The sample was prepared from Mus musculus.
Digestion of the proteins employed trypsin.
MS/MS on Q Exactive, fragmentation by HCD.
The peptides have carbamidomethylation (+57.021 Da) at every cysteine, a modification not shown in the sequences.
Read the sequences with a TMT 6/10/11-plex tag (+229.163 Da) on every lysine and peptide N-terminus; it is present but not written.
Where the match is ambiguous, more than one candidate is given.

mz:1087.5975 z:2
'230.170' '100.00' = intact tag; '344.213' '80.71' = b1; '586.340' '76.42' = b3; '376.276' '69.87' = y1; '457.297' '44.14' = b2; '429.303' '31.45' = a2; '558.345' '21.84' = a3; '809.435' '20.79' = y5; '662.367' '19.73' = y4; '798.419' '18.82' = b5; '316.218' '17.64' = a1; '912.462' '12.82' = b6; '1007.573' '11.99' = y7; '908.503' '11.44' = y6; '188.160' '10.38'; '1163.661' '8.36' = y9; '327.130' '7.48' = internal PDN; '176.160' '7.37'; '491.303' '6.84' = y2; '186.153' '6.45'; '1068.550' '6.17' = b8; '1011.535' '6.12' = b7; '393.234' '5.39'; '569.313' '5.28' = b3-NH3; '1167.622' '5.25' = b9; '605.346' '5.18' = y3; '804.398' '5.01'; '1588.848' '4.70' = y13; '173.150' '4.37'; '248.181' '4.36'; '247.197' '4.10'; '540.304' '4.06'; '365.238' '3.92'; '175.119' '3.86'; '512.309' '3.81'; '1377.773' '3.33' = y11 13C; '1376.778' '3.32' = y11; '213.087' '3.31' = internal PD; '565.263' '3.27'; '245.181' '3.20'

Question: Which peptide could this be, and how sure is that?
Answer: NLEPDNVGVVVFGNDK, firm